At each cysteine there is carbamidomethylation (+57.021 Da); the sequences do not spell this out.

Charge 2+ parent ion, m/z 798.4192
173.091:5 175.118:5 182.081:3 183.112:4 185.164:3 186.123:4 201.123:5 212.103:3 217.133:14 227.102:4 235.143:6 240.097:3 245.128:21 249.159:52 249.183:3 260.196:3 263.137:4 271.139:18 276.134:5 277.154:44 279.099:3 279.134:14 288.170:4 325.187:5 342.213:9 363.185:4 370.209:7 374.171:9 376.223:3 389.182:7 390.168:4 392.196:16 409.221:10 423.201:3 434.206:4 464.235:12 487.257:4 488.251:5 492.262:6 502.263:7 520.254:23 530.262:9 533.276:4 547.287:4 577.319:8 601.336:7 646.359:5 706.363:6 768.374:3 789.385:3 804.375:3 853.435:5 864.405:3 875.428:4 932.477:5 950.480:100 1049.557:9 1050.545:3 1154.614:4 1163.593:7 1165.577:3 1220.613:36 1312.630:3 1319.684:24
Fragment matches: [(363.185, "y3 +SEK"), (464.235, "y4 +T"), (577.319, "y5 +I"), (706.363, "y6 +E"), (853.435, "y7 +F"), (950.480, "y8 +P"), (1049.557, "y9 +V"), (1163.593, "y10 +N"), (1220.613, "y11 +G"), (1319.684, "y12 +V"), (277.154, "b2 +IY"), (376.223, "b3 +V"), (547.287, "b5 +GN"), (646.359, "b6 +V"), (932.477, "y8-H2O"), (530.262, "b5-NH3"), (249.159, "a2"), (217.133, "int. PF-CO"), (235.143, "int. YV-CO"), (245.128, "int. PF"), (263.137, "int. YV"), (271.139, "int. VGN"), (370.209, "int. VGNV"), (374.171, "int. PFE"), (434.206, "int. YVGN"), (487.257, "int. PFEI")]
Rank 1: IYVGNVPFEITSEK [99%]
Molecular formula: C74H114N16O23 | Theoretical neutral mass: 1594.8243 Da | Precursor mass error: -0.3 ppm | Share of listed intensity explained: 67% | Cleavages seen: 10 of 13 | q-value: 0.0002

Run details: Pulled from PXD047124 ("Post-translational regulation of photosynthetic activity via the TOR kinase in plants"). Taxon: Nicotiana benthamiana. Protein cleavage by trypsin. Precursors were fragmented using HCD; instrument: Q Exactive.